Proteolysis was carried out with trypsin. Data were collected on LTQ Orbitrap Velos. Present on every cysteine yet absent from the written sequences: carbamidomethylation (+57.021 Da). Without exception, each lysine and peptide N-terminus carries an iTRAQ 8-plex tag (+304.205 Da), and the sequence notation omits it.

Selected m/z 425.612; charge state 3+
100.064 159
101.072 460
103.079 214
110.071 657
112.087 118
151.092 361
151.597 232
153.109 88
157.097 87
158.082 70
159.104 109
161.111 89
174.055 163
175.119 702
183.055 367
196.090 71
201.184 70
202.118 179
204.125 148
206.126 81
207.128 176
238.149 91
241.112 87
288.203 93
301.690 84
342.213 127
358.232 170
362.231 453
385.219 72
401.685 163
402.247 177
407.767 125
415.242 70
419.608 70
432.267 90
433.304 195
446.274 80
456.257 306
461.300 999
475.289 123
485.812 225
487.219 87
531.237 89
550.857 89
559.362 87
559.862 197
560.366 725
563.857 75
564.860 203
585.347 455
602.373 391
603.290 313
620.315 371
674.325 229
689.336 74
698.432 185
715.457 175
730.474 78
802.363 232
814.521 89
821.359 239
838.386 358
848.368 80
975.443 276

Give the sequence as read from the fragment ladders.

Charge 3+ and m/z 425.612 put the neutral mass of the precursor at 1273.814 Da.

Reading the y ions from the C-terminus, with water plus a proton (19.018) as the start:
y1 175.119: +156.101 = R
y3 432.267: +257.148 = a gap that fits R + T (order open)
y5 602.373: +170.106 = a gap that fits A + V, or G + L/I (order open)
y6 715.457: +113.084 = L/I
y7 814.521: +99.064 = V
Delta (MH+ - last y): 460.30 = a gap that fits R, or G + V, after taking off the terminal +304.21 (order open)

From a start of one proton (1.007), the b ions read from the N-terminal end:
b1 362.231: +361.224 = G with the terminal +304.21
b2 461.300: +99.069 = V
b3 560.366: +99.066 = V
b5 730.474: +170.108 = a gap that fits A + V, or G + L/I (order open)

The complement of y 602.373 lies 57.02 from b 730.474: G
The complement of y 432.267 lies 113.09 from b 730.474: L/I

Partial sequence: GVVLGL[257.148 Da]R. Mass does not tell L from I, so L stands for either.

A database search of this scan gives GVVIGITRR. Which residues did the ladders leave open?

257.148 Da is TR, whose residues add up to 257.149.
Total: 1273.814 Da calculated, 1273.814 Da from the precursor.

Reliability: very high
Fragment matches:
461.300  b2
560.366  b3
175.119  y1
585.347  y5-17
362.231  b1
602.373  y5
433.304  a2
698.432  y6-17
715.457  y6
358.232  y6^2+
407.767  y7^2+
112.087  imm. R-17
432.267  y3
550.857  b8^2+
814.521  y7
301.690  y5^2+
730.474  b5
415.242  y3-17
419.608  p-18^3+